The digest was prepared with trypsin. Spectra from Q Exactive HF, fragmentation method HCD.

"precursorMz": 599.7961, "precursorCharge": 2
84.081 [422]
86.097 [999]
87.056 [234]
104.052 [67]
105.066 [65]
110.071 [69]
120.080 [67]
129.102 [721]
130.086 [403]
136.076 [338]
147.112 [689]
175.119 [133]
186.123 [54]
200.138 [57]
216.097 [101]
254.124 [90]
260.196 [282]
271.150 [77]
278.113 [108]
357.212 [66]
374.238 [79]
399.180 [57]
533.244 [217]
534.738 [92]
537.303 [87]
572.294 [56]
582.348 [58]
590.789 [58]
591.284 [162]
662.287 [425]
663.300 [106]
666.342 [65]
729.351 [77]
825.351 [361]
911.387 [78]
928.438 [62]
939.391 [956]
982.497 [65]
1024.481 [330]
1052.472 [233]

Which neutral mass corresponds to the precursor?
Multiplying (m/z − 1.00728) by 2 gives a neutral mass of 1197.578 Da.

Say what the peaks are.
y1 +K = 147.112, y2 +I = 260.196, y3 +N = 374.238, y4 +Y = 537.303, y5 +E = 666.342, y7 +FD = 928.438, b2 +NR = 271.150, b4 +FD = 533.244, b5 +E = 662.287, b6 +Y = 825.351, b7 +N = 939.391, b8 +I = 1052.472, y1-H2O = 129.102, y1-NH3 = 130.086, y3-NH3 = 357.212, b2-NH3 = 254.124, a1 = 87.056, a8 = 1024.481, prec-H2O^2+ = 590.789, prec-NH3^2+ = 591.284, int(YN) = 278.113, immonium K-NH3 = 84.081, immonium L/I = 86.097, immonium F = 120.080, immonium Y = 136.076

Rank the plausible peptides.
NRFDEYNIK
Match confidence: 85%
Next best: NRFDEYNLK (prob. 15%)

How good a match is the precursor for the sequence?
-0.2 ppm, based on a calculated m/z of 599.7962.